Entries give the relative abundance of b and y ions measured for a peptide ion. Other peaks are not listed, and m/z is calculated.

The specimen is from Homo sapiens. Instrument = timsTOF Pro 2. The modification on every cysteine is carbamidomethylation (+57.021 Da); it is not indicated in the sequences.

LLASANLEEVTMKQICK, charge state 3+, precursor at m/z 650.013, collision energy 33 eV
227.18, 27 [b2] / 307.14, 46 [y2] / 385.24, 36 [b4] /
548.29, 27 [y4] / 676.38, 25 [y5] / 764.91, 73 [b14²⁺] /
807.42, 43 [y6] / 825.91, 35 [y14²⁺] / 861.43, 100 [y15²⁺] /
908.47, 63 [y7] / 1007.54, 11 [y8] / 1265.62, 11 [y10] /
1378.71, 12 [y11]

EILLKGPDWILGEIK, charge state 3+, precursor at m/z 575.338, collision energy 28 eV
243.13, 35 [b2] / 260.20, 21 [y2] / 356.22, 6 [b3] /
446.26, 46 [y4] / 559.34, 100 [y5] / 628.36, 22 [y11²⁺] /
672.43, 25 [y6] / 684.90, 17 [y12²⁺] / 741.44, 27 [y13²⁺] /
858.51, 34 [y7] / 1052.58, 38 [b9] / 1070.59, 24 [y9] /
1127.61, 13 [y10] / 1255.70, 28 [y11]

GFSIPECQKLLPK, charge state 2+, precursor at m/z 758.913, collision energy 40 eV
205.10, 37 [b2] / 244.17, 87 [y2] / 292.13, 73 [b3] /
357.25, 100 [y3] / 598.43, 77 [y5] / 1015.56, 50 [y8] /
1112.61, 42 [y9] / 1160.58, 73 [b10]

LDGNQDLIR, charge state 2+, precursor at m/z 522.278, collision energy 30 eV
229.12, 58 [b2] / 286.14, 67 [b3] / 288.20, 40 [y2] /
401.29, 100 [y3] / 516.31, 99 [y4] / 644.37, 74 [y5] /
758.42, 55 [y6] / 815.44, 32 [y7] / 930.46, 67 [y8]

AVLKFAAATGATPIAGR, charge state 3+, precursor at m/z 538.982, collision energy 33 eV
303.18, 29 [y3] / 416.26, 12 [y4] / 513.31, 65 [y5] /
559.36, 16 [b5] / 614.36, 100 [y6] / 630.40, 12 [b6] /
685.40, 29 [y7] / 701.43, 12 [b7] / 742.42, 51 [y8] /
772.47, 27 [b8] / 843.47, 35 [y9] / 930.54, 43 [b10]

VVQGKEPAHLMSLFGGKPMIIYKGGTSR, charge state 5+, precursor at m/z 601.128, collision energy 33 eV
303.17, 94 [y6²⁺] / 384.22, 85 [b4] / 420.22, 17 [y4] /
477.24, 100 [y5] / 497.79, 33 [y9²⁺] / 605.34, 58 [y6] /
768.40, 67 [y7] / 769.41, 39 [b14²⁺] / 994.57, 15 [y9] /
1125.61, 64 [y10] / 1222.66, 82 [y11]

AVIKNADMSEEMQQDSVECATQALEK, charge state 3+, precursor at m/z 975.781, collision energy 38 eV
276.16, 12 [y2] / 389.24, 47 [y3] / 460.28, 59 [y4] /
460.73, 40 [y8²⁺] / 526.33, 31 [b5] / 574.78, 49 [y10²⁺] /
588.34, 46 [y5] / 594.78, 58 [b11²⁺] / 597.37, 25 [b6] /
660.30, 62 [b12²⁺] / 689.38, 38 [y6] / 712.40, 47 [b7] /
739.84, 44 [y13²⁺] / 760.42, 71 [y7] / 788.36, 52 [b14²⁺] /
803.87, 69 [y14²⁺] / 843.44, 40 [b8] / 845.87, 32 [b15²⁺] /
869.39, 33 [y15²⁺] / 889.39, 27 [b16²⁺] / 920.45, 11 [y8] /
930.47, 11 [b9] / 938.92, 14 [b17²⁺] / 1049.49, 22 [y9] /
1059.51, 45 [b10] / 1107.47, 100 [y19²⁺] / 1148.56, 12 [y10] /
1164.99, 38 [y20²⁺] / 1169.50, 10 [b21²⁺] / 1188.56, 25 [b11] /
1235.59, 14 [y11] / 1319.60, 10 [b12] / 1350.62, 41 [y12] /
1447.66, 46 [b13] / 1478.68, 14 [y13] / 1606.74, 26 [y14] /
1690.74, 29 [b15]

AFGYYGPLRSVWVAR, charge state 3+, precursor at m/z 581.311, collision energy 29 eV
219.11, 48 [b2] / 276.13, 100 [b3] / 345.22, 60 [y3] /
437.26, 33 [y7²⁺] / 531.30, 32 [y4] / 542.32, 90 [y9²⁺] /
570.84, 63 [y10²⁺] / 652.37, 65 [y11²⁺] / 717.40, 53 [y6] /
733.90, 84 [y12²⁺] / 762.41, 72 [y13²⁺]